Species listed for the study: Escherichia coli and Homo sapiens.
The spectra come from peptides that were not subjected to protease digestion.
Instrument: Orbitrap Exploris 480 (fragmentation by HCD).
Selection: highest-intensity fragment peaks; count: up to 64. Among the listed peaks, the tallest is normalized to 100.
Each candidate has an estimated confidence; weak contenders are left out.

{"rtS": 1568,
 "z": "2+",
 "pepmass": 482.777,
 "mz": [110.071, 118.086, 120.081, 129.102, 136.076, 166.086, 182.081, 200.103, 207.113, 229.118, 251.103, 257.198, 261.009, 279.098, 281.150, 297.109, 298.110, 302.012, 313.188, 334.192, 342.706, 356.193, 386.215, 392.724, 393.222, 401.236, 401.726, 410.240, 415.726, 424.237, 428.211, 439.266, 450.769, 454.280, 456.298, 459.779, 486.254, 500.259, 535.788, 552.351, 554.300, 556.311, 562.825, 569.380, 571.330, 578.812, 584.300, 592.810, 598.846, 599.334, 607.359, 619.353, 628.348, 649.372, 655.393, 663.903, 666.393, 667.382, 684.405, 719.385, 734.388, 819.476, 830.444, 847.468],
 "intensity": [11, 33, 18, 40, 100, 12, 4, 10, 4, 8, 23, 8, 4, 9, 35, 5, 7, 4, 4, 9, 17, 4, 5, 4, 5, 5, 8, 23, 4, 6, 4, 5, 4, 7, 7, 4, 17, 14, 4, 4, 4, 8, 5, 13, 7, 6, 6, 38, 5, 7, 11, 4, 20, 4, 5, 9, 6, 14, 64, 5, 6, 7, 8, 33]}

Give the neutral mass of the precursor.
The neutral mass is 963.539 Da, from (m/z − 1.00728) × 2.

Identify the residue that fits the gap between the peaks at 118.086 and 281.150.
A gap of 163.064 fits tyrosine (Y), residue mass 163.063.

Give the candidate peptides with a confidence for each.
KKAQLDYV 0.99

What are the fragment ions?
y1 at 118.086 | y2 at 281.150 | b2 at 257.198 | b4 at 456.298 | b5 at 569.380 | b6 at 684.405 | b6^2 at 342.706 | b7 at 847.468 | b7^2 at 424.237 | b4-NH3 at 439.266 | b5-NH3 at 552.351 | b6-H2O at 666.393 | b6-NH3 at 667.382 | b6-NH3^2 at 334.192 | b7-NH3 at 830.444 | b7-NH3^2 at 415.726 | a7 at 819.476 | internal AQ at 200.103 | internal LD at 229.118 | internal DY-CO at 251.103 | internal DY at 279.098 | internal AQL at 313.188 | internal AQLD at 428.211 | Y immonium at 136.076